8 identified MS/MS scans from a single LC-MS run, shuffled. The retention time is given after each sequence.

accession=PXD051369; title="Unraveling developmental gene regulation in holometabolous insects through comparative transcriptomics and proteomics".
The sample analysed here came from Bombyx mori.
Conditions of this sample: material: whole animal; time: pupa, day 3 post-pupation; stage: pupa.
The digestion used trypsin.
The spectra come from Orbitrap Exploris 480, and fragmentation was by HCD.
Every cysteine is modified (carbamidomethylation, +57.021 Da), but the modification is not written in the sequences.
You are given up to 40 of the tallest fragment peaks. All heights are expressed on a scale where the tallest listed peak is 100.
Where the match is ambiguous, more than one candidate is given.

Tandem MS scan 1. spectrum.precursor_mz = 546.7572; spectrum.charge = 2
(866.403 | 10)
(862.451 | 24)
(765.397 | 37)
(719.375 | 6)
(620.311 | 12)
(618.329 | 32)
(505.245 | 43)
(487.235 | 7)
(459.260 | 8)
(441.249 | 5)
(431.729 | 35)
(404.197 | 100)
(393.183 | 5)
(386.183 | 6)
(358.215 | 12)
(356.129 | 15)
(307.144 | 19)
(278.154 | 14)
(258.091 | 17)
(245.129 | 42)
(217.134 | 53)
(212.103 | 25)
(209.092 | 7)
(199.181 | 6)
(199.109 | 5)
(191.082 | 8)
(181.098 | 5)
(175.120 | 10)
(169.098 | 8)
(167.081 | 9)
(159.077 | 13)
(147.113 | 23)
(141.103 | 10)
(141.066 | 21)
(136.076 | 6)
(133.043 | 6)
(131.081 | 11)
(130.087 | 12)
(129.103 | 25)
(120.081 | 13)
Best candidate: EPM[+15.9949]VNLDMK
P(correct): 99%
Labelled peaks:
(866.403 | 10) (y7)
(862.451 | 24) (n/a)
(765.397 | 37) (n/a)
(719.375 | 6) (y6)
(620.311 | 12) (y5)
(618.329 | 32) (n/a)
(505.245 | 43) (n/a)
(487.235 | 7) (n/a)
(459.260 | 8) (n/a)
(441.249 | 5) (n/a)
(431.729 | 35) (n/a)
(404.197 | 100) (n/a)
(393.183 | 5) (y3)
(386.183 | 6) (n/a)
(358.215 | 12) (n/a)
(356.129 | 15) (b3-H2O)
(307.144 | 19) (n/a)
(278.154 | 14) (y2)
(258.091 | 17) (n/a)
(245.129 | 42) (n/a)
(217.134 | 53) (n/a)
(212.103 | 25) (n/a)
(209.092 | 7) (b2-H2O)
(199.181 | 6) (n/a)
(199.109 | 5) (a2)
(191.082 | 8) (n/a)
(181.098 | 5) (n/a)
(175.120 | 10) (n/a)
(169.098 | 8) (n/a)
(167.081 | 9) (n/a)
(159.077 | 13) (n/a)
(147.113 | 23) (y1)
(141.103 | 10) (n/a)
(141.066 | 21) (n/a)
(136.076 | 6) (n/a)
(133.043 | 6) (n/a)
(131.081 | 11) (n/a)
(130.087 | 12) (y1-NH3)
(129.103 | 25) (y1-H2O)
(120.081 | 13) (n/a)
Eluted at 59.5 min

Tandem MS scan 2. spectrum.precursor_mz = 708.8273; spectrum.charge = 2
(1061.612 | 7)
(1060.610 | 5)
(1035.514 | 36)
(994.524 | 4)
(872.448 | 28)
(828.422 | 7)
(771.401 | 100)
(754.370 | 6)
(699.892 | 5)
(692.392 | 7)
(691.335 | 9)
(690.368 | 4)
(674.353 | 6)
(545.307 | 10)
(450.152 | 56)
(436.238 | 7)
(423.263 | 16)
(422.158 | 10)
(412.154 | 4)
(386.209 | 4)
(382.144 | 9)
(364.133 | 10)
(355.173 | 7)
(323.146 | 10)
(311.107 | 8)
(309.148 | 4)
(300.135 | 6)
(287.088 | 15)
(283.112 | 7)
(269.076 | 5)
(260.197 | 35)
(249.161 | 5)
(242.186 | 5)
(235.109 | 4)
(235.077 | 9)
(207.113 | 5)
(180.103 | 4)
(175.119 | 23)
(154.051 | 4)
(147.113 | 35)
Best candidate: FSM[+15.9949]YTPELQER
P(correct): 99%
Labelled peaks:
(1061.612 | 7) (n/a)
(1060.610 | 5) (n/a)
(1035.514 | 36) (y8)
(994.524 | 4) (n/a)
(872.448 | 28) (y7)
(828.422 | 7) (n/a)
(771.401 | 100) (y6)
(754.370 | 6) (y6-NH3)
(699.892 | 5) (n/a)
(692.392 | 7) (n/a)
(691.335 | 9) (n/a)
(690.368 | 4) (n/a)
(674.353 | 6) (y5)
(545.307 | 10) (y4)
(450.152 | 56) (n/a)
(436.238 | 7) (n/a)
(423.263 | 16) (n/a)
(422.158 | 10) (n/a)
(412.154 | 4) (int(M[+15.9949]YT))
(386.209 | 4) (y6++)
(382.144 | 9) (b3)
(364.133 | 10) (b3-H2O)
(355.173 | 7) (n/a)
(323.146 | 10) (n/a)
(311.107 | 8) (int(M[+15.9949]Y))
(309.148 | 4) (n/a)
(300.135 | 6) (n/a)
(287.088 | 15) (n/a)
(283.112 | 7) (int(M[+15.9949]Y-CO))
(269.076 | 5) (n/a)
(260.197 | 35) (n/a)
(249.161 | 5) (n/a)
(242.186 | 5) (n/a)
(235.109 | 4) (b2)
(235.077 | 9) (int(SM[+15.9949]))
(207.113 | 5) (a2)
(180.103 | 4) (n/a)
(175.119 | 23) (y1)
(154.051 | 4) (n/a)
(147.113 | 35) (n/a)
Eluted at 60.4 min

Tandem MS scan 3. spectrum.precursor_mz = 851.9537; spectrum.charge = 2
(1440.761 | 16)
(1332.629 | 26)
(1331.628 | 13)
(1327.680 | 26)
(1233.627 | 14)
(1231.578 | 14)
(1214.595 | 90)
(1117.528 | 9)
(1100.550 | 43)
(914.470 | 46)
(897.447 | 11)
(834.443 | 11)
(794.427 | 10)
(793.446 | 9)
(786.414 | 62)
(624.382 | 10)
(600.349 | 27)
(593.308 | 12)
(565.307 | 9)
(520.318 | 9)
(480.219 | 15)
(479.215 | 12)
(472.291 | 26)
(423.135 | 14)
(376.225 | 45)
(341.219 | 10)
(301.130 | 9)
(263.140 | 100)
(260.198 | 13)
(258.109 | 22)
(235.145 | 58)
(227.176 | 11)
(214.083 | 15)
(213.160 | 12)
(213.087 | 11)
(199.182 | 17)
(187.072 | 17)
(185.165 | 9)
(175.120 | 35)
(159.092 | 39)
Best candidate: YVLINWQGEGAPTVR
P(correct): 99%
Labelled peaks:
(1440.761 | 16) (y13)
(1332.629 | 26) (n/a)
(1331.628 | 13) (n/a)
(1327.680 | 26) (y12)
(1233.627 | 14) (n/a)
(1231.578 | 14) (n/a)
(1214.595 | 90) (y11)
(1117.528 | 9) (n/a)
(1100.550 | 43) (y10)
(914.470 | 46) (y9)
(897.447 | 11) (y9-NH3)
(834.443 | 11) (n/a)
(794.427 | 10) (n/a)
(793.446 | 9) (n/a)
(786.414 | 62) (y8)
(624.382 | 10) (n/a)
(600.349 | 27) (y6)
(593.308 | 12) (n/a)
(565.307 | 9) (n/a)
(520.318 | 9) (n/a)
(480.219 | 15) (n/a)
(479.215 | 12) (n/a)
(472.291 | 26) (y4)
(423.135 | 14) (n/a)
(376.225 | 45) (b3)
(341.219 | 10) (int(LIN))
(301.130 | 9) (int(NW))
(263.140 | 100) (b2)
(260.198 | 13) (n/a)
(258.109 | 22) (int(EGA))
(235.145 | 58) (a2)
(227.176 | 11) (int(LI))
(214.083 | 15) (n/a)
(213.160 | 12) (int(VL))
(213.087 | 11) (n/a)
(199.182 | 17) (int(LI-CO))
(187.072 | 17) (int(GE))
(185.165 | 9) (int(VL-CO))
(175.120 | 35) (y1)
(159.092 | 39) (immonium W)
Eluted at 94.0 min

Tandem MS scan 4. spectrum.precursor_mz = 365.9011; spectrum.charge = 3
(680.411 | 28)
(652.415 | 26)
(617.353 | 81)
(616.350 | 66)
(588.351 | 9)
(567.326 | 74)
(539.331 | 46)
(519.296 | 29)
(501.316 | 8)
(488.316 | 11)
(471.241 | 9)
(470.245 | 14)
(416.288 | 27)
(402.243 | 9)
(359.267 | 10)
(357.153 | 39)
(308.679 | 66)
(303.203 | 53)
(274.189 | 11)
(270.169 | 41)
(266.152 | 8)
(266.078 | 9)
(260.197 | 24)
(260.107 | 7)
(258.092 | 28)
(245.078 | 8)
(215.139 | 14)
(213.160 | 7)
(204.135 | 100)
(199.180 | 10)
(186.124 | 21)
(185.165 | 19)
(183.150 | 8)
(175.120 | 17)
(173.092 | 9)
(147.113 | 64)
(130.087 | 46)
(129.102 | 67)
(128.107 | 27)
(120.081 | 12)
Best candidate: AERPLIIVGK
P(correct): 99%
Labelled peaks:
(680.411 | 28) (b6)
(652.415 | 26) (a6)
(617.353 | 81) (n/a)
(616.350 | 66) (n/a)
(588.351 | 9) (n/a)
(567.326 | 74) (b5)
(539.331 | 46) (a5)
(519.296 | 29) (n/a)
(501.316 | 8) (n/a)
(488.316 | 11) (n/a)
(471.241 | 9) (n/a)
(470.245 | 14) (n/a)
(416.288 | 27) (y4)
(402.243 | 9) (n/a)
(359.267 | 10) (n/a)
(357.153 | 39) (n/a)
(308.679 | 66) (n/a)
(303.203 | 53) (y3)
(274.189 | 11) (n/a)
(270.169 | 41) (n/a)
(266.152 | 8) (n/a)
(266.078 | 9) (n/a)
(260.197 | 24) (n/a)
(260.107 | 7) (n/a)
(258.092 | 28) (n/a)
(245.078 | 8) (n/a)
(215.139 | 14) (n/a)
(213.160 | 7) (n/a)
(204.135 | 100) (y2)
(199.180 | 10) (n/a)
(186.124 | 21) (y2-H2O)
(185.165 | 19) (n/a)
(183.150 | 8) (n/a)
(175.120 | 17) (n/a)
(173.092 | 9) (a2)
(147.113 | 64) (y1)
(130.087 | 46) (y1-NH3)
(129.102 | 67) (y1-H2O)
(128.107 | 27) (n/a)
(120.081 | 12) (n/a)
Eluted at 54.9 min

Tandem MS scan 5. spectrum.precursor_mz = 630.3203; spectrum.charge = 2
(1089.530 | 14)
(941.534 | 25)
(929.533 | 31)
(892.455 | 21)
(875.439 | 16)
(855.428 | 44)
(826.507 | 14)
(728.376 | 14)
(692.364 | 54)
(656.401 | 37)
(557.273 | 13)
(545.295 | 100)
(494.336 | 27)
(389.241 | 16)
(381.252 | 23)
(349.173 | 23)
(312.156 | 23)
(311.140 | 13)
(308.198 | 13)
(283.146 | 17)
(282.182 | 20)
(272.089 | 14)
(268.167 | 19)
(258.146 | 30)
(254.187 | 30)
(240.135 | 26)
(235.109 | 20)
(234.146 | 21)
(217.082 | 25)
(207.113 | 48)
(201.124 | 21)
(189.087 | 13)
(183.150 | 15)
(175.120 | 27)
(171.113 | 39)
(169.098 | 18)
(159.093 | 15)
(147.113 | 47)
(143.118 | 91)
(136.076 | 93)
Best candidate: GLSFYFPVDSK
P(correct): 99%
Labelled peaks:
(1089.530 | 14) (y9)
(941.534 | 25) (n/a)
(929.533 | 31) (n/a)
(892.455 | 21) (n/a)
(875.439 | 16) (n/a)
(855.428 | 44) (y7)
(826.507 | 14) (n/a)
(728.376 | 14) (n/a)
(692.364 | 54) (y6)
(656.401 | 37) (n/a)
(557.273 | 13) (n/a)
(545.295 | 100) (y5)
(494.336 | 27) (n/a)
(389.241 | 16) (n/a)
(381.252 | 23) (n/a)
(349.173 | 23) (y3)
(312.156 | 23) (int(PVD))
(311.140 | 13) (int(FY))
(308.198 | 13) (n/a)
(283.146 | 17) (int(FY-CO))
(282.182 | 20) (n/a)
(272.089 | 14) (n/a)
(268.167 | 19) (n/a)
(258.146 | 30) (b3)
(254.187 | 30) (n/a)
(240.135 | 26) (b3-H2O)
(235.109 | 20) (int(SF))
(234.146 | 21) (y2)
(217.082 | 25) (n/a)
(207.113 | 48) (int(SF-CO))
(201.124 | 21) (int(LS))
(189.087 | 13) (n/a)
(183.150 | 15) (n/a)
(175.120 | 27) (n/a)
(171.113 | 39) (b2)
(169.098 | 18) (n/a)
(159.093 | 15) (n/a)
(147.113 | 47) (y1)
(143.118 | 91) (a2)
(136.076 | 93) (immonium Y)
Eluted at 100.3 min

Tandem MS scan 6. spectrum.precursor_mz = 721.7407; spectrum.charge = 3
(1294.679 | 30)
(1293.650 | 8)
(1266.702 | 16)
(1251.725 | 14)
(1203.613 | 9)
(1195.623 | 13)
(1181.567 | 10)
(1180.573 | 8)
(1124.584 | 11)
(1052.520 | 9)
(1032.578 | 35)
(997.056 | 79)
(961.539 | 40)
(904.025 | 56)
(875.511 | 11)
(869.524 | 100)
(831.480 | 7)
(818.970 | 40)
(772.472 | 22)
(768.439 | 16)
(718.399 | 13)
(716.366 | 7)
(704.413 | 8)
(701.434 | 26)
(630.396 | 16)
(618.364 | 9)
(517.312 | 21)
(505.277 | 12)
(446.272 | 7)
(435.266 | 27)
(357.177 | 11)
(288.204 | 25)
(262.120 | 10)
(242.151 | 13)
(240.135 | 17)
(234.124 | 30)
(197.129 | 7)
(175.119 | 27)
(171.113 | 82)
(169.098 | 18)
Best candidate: VAADGLTQRPWVPAALASALR
P(correct): 99%
Labelled peaks:
(1294.679 | 30) (n/a)
(1293.650 | 8) (n/a)
(1266.702 | 16) (n/a)
(1251.725 | 14) (y12)
(1203.613 | 9) (n/a)
(1195.623 | 13) (b11)
(1181.567 | 10) (n/a)
(1180.573 | 8) (n/a)
(1124.584 | 11) (n/a)
(1052.520 | 9) (n/a)
(1032.578 | 35) (y20++)
(997.056 | 79) (y19++)
(961.539 | 40) (y18++)
(904.025 | 56) (y17++)
(875.511 | 11) (y16++)
(869.524 | 100) (y9)
(831.480 | 7) (n/a)
(818.970 | 40) (y15++)
(772.472 | 22) (y8)
(768.439 | 16) (n/a)
(718.399 | 13) (n/a)
(716.366 | 7) (n/a)
(704.413 | 8) (y13++)
(701.434 | 26) (y7)
(630.396 | 16) (y6)
(618.364 | 9) (n/a)
(517.312 | 21) (y5)
(505.277 | 12) (b10++)
(446.272 | 7) (y4)
(435.266 | 27) (y9++)
(357.177 | 11) (b4)
(288.204 | 25) (y2)
(262.120 | 10) (n/a)
(242.151 | 13) (b3)
(240.135 | 17) (int(PAA))
(234.124 | 30) (n/a)
(197.129 | 7) (int(VP))
(175.119 | 27) (y1)
(171.113 | 82) (b2)
(169.098 | 18) (int(PA))
Eluted at 106.5 min

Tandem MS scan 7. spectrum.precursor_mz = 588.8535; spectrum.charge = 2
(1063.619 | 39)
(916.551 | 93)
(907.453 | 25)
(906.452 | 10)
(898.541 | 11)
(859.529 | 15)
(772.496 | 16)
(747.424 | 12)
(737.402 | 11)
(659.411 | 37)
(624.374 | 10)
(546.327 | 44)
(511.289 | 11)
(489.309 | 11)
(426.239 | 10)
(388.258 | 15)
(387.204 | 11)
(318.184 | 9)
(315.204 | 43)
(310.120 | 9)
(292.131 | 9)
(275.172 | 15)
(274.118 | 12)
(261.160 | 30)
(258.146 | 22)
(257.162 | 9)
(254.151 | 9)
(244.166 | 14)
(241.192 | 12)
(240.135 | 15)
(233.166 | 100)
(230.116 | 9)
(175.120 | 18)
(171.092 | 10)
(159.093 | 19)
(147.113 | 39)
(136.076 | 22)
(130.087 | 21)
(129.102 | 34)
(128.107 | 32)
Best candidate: IFGSLLGTLQK
P(correct): 99%
Labelled peaks:
(1063.619 | 39) (y10)
(916.551 | 93) (y9)
(907.453 | 25) (n/a)
(906.452 | 10) (n/a)
(898.541 | 11) (y9-H2O)
(859.529 | 15) (y8)
(772.496 | 16) (y7)
(747.424 | 12) (n/a)
(737.402 | 11) (n/a)
(659.411 | 37) (y6)
(624.374 | 10) (n/a)
(546.327 | 44) (y5)
(511.289 | 11) (n/a)
(489.309 | 11) (y4)
(426.239 | 10) (n/a)
(388.258 | 15) (y3)
(387.204 | 11) (b4-H2O)
(318.184 | 9) (b3)
(315.204 | 43) (n/a)
(310.120 | 9) (n/a)
(292.131 | 9) (int(FGS))
(275.172 | 15) (y2)
(274.118 | 12) (int(FGS-H2O))
(261.160 | 30) (b2)
(258.146 | 22) (y2-NH3)
(257.162 | 9) (y2-H2O)
(254.151 | 9) (n/a)
(244.166 | 14) (n/a)
(241.192 | 12) (n/a)
(240.135 | 15) (n/a)
(233.166 | 100) (a2)
(230.116 | 9) (n/a)
(175.120 | 18) (n/a)
(171.092 | 10) (n/a)
(159.093 | 19) (n/a)
(147.113 | 39) (y1)
(136.076 | 22) (n/a)
(130.087 | 21) (y1-NH3)
(129.102 | 34) (y1-H2O)
(128.107 | 32) (n/a)
Eluted at 98.0 min

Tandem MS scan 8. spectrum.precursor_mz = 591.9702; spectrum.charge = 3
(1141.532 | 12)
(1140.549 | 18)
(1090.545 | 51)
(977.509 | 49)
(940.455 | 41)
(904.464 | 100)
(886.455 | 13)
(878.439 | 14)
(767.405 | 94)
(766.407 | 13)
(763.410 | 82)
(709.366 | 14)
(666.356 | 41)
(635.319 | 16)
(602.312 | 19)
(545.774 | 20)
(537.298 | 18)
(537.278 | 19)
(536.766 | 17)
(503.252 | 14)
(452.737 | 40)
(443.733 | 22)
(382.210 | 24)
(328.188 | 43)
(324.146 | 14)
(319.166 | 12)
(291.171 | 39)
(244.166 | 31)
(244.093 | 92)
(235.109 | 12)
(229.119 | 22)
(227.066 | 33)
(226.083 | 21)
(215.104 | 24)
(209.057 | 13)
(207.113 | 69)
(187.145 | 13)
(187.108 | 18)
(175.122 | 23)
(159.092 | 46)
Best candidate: DQLDVLWHTTNLYR
P(correct): 99%
Labelled peaks:
(1141.532 | 12) (n/a)
(1140.549 | 18) (n/a)
(1090.545 | 51) (y8)
(977.509 | 49) (n/a)
(940.455 | 41) (n/a)
(904.464 | 100) (y7)
(886.455 | 13) (y7-H2O)
(878.439 | 14) (n/a)
(767.405 | 94) (y6)
(766.407 | 13) (n/a)
(763.410 | 82) (n/a)
(709.366 | 14) (y11++)
(666.356 | 41) (y5)
(635.319 | 16) (n/a)
(602.312 | 19) (y9++)
(545.774 | 20) (y8++)
(537.298 | 18) (n/a)
(537.278 | 19) (n/a)
(536.766 | 17) (y8-H2O++)
(503.252 | 14) (n/a)
(452.737 | 40) (y7++)
(443.733 | 22) (y7-H2O++)
(382.210 | 24) (n/a)
(328.188 | 43) (int(LDV))
(324.146 | 14) (int(WH))
(319.166 | 12) (n/a)
(291.171 | 39) (n/a)
(244.166 | 31) (n/a)
(244.093 | 92) (b2)
(235.109 | 12) (n/a)
(229.119 | 22) (int(LD))
(227.066 | 33) (b2-NH3)
(226.083 | 21) (b2-H2O)
(215.104 | 24) (int(DV))
(209.057 | 13) (n/a)
(207.113 | 69) (n/a)
(187.145 | 13) (n/a)
(187.108 | 18) (int(DV-CO))
(175.122 | 23) (y1)
(159.092 | 46) (immonium W)
Eluted at 99.0 min